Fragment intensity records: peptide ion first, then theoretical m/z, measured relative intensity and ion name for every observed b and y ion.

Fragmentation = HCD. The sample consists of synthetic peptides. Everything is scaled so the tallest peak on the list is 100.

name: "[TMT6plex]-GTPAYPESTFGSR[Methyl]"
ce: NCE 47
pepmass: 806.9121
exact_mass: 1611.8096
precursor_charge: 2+
mz: [189.135, 276.167, 287.192, 333.188, 388.239, 399.193, 480.257, 485.292, 556.329, 581.304, 668.336, 719.393, 797.379, 894.432, 945.488, 1057.495, 1128.532, 1225.585]
intensity: [67.0, 6.0, 97.0, 7.0, 97.0, 2.0, 12.0, 4.0, 100.0, 6.0, 26.0, 55.0, 6.0, 21.0, 4.0, 6.0, 4.0, 7.0]
ion: ["y1", "y2", "b1", "y3", "b2", "y7^2+", "y4", "b3", "b4", "y5", "y6", "b5", "y7", "y8", "b7", "y9", "y10", "y11"]

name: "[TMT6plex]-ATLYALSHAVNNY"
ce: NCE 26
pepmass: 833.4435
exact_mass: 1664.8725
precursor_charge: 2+
mz: [296.124, 301.207, 402.255, 410.167, 509.235, 515.339, 543.811, 579.329, 580.273, 628.864, 678.402, 685.885, 717.331, 742.907, 749.440, 804.363, 862.524, 917.448, 949.556, 988.485, 1086.615, 1151.548, 1157.652, 1256.720]
intensity: [4.0, 3.0, 2.0, 6.0, 4.0, 5.0, 38.0, 100.0, 5.0, 84.0, 6.0, 48.0, 8.0, 52.0, 10.0, 8.0, 17.0, 2.0, 19.0, 2.0, 7.0, 1.0, 6.0, 5.0]
ion: ["y2", "b1", "b2", "y3", "y4", "b3", "b8^2+", "b9^2+", "y5", "b10^2+", "b4", "b11^2+", "y6", "b12^2+", "b5", "y7", "b6", "y8", "b7", "y9", "b8", "y10", "b9", "b10"]

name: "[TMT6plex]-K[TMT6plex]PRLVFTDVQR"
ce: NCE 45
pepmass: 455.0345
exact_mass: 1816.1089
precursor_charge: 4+
mz: [175.119, 280.866, 294.218, 303.178, 318.560, 342.744, 351.583, 400.606, 402.246, 420.795, 472.631, 477.337, 517.273, 526.871, 587.428, 600.405, 615.851, 618.321, 650.929, 708.442, 765.389, 864.457, 977.541]
intensity: [100.0, 32.0, 51.0, 23.0, 7.0, 5.0, 5.0, 5.0, 88.0, 8.0, 16.0, 5.0, 30.0, 6.0, 17.0, 4.0, 4.0, 29.0, 3.0, 17.0, 26.0, 10.0, 7.0]
ion: ["y1", "b3^3+", "b1^2+", "y2", "b4^3+", "b2^2+", "b5^3+", "b6^3+", "y3", "b3^2+", "b8^3+", "b4^2+", "y4", "b5^2+", "b1", "b6^2+", "y10^2+", "y5", "b7^2+", "b8^2+", "y6", "y7", "y8"]

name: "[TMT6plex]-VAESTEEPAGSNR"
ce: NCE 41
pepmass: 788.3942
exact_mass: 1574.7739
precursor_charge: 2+
mz: [175.119, 289.162, 329.239, 376.194, 400.276, 433.215, 504.252, 524.239, 529.318, 601.305, 616.350, 717.398, 730.348, 846.441, 859.390, 960.438, 975.483, 1047.470, 1072.536, 1143.573, 1176.513, 1200.595, 1247.550, 1401.670]
intensity: [38.0, 7.0, 58.0, 6.0, 30.0, 10.0, 4.0, 3.0, 32.0, 100.0, 19.0, 17.0, 25.0, 39.0, 7.0, 7.0, 38.0, 26.0, 4.0, 3.0, 12.0, 2.0, 35.0, 9.0]
ion: ["y1", "y2", "b1", "y3", "b2", "y4", "y5", "y10^2+", "b3", "y6", "b4", "b5", "y7", "b6", "y8", "y9", "b7", "y10", "b8", "b9", "y11", "b10", "y12", "b12"]

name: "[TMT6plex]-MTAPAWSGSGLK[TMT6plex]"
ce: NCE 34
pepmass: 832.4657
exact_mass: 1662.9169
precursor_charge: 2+
mz: [361.211, 376.276, 462.258, 482.277, 489.360, 533.295, 546.381, 566.322, 601.840, 630.348, 633.413, 690.435, 701.385, 777.467, 887.465, 963.546, 974.497, 1031.518, 1034.583, 1118.550, 1131.636, 1175.572, 1202.673, 1288.656, 1303.721]
intensity: [55.0, 50.0, 69.0, 1.0, 9.0, 100.0, 19.0, 9.0, 2.0, 6.0, 11.0, 26.0, 24.0, 40.0, 12.0, 19.0, 10.0, 3.0, 7.0, 3.0, 67.0, 5.0, 13.0, 5.0, 15.0]
ion: ["b1", "y1", "b2", "y7^2+", "y2", "b3", "y3", "y9^2+", "y10^2+", "b4", "y4", "y5", "b5", "y6", "b6", "y7", "b7", "b8", "y8", "b9", "y9", "b10", "y10", "b11", "y11"]

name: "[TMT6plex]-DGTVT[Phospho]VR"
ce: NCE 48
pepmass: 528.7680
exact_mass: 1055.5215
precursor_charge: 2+
mz: [175.119, 274.187, 345.197, 402.219, 503.266, 602.335]
intensity: [100.0, 19.0, 14.0, 8.0, 43.0, 13.0]
ion: ["y1", "y2", "b1", "b2", "b3", "b4"]

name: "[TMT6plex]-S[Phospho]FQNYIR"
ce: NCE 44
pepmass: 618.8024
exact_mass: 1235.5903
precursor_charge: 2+
mz: [175.119, 288.203, 397.169, 451.266, 565.309, 672.296, 693.368, 786.339, 840.436]
intensity: [100.0, 13.0, 9.0, 11.0, 14.0, 7.0, 11.0, 10.0, 9.0]
ion: ["y1", "y2", "b1", "y3", "y4", "b3", "y5", "b4", "y6"]

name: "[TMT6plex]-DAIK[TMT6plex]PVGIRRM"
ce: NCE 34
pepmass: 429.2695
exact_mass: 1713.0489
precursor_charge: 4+
mz: [306.159, 316.687, 345.197, 395.920, 414.747, 416.234, 433.615, 443.792, 457.294, 470.306, 522.340, 529.318, 541.852, 570.363, 828.487]
intensity: [3.1, 1.5, 13.8, 1.5, 9.2, 33.8, 3.1, 100.0, 27.7, 6.2, 1.5, 9.2, 3.1, 3.1, 1.5]
ion: ["y2", "y5^2+", "b1", "y8^3+", "y7^2+", "b2", "y9^3+", "b4^2+", "y10^3+", "b9^3+", "b10^3+", "b3", "b6^2+", "b7^2+", "y7"]

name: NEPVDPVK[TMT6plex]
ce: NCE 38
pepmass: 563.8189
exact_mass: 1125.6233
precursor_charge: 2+
mz: [244.093, 341.146, 344.216, 376.276, 442.276, 475.344, 572.397, 687.424, 786.492, 883.545]
intensity: [9.0, 7.0, 5.0, 24.0, 9.0, 8.0, 100.0, 30.0, 5.0, 7.0]
ion: ["b2", "b3", "y4^2+", "y1", "y6^2+", "y2", "y3", "y4", "y5", "y6"]

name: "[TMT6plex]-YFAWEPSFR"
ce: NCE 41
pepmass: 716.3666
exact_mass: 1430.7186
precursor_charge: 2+
mz: [175.119, 322.187, 393.234, 506.272, 540.302, 611.339, 635.315, 797.418, 821.394, 892.431, 926.461, 1023.514, 1039.500, 1110.546]
intensity: [49.0, 9.0, 47.0, 100.0, 37.0, 67.0, 5.0, 30.0, 8.0, 12.0, 31.0, 3.0, 21.0, 3.0]
ion: ["y1", "y2", "b1", "y4", "b2", "b3", "y5", "b4", "y6", "y7", "b5", "b6", "y8", "b7"]

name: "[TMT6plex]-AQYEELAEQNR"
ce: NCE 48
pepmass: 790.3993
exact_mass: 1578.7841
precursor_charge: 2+
mz: [175.119, 289.162, 301.207, 417.220, 429.266, 546.263, 592.329, 617.300, 721.372, 730.384, 850.414, 859.427, 963.498, 988.469, 1034.536, 1151.533]
intensity: [76.0, 15.0, 90.0, 29.0, 100.0, 7.0, 44.0, 11.0, 63.0, 12.0, 76.0, 8.0, 17.0, 5.0, 6.0, 4.0]
ion: ["y1", "y2", "b1", "y3", "b2", "y4", "b3", "y5", "b4", "y6", "b5", "y7", "b6", "y8", "b7", "y9"]

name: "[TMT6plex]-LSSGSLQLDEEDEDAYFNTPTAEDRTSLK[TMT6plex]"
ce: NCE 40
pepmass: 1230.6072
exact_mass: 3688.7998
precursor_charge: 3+
mz: [343.254, 376.276, 417.274, 430.286, 474.787, 489.360, 517.318, 539.309, 574.340, 576.392, 661.372, 673.878, 677.440, 724.401, 774.456, 833.541, 854.957, 902.514, 948.568, 972.007, 1015.599, 1130.625, 1259.668, 1346.748, 1388.711, 1447.795]
intensity: [48.0, 57.0, 29.0, 31.0, 6.0, 9.0, 17.0, 7.0, 20.0, 21.0, 67.0, 26.0, 19.0, 11.0, 49.0, 29.0, 18.0, 100.0, 18.0, 16.0, 32.0, 61.0, 14.0, 45.0, 13.0, 11.0]
ion: ["b1", "y1", "y5^2+", "b2", "y6^2+", "y2", "b3", "y7^2+", "b4", "y3", "b5", "y10^2+", "y4", "y11^2+", "b6", "y5", "y13^2+", "b7", "y6", "y15^2+", "b8", "b9", "b10", "y10", "b11", "y11"]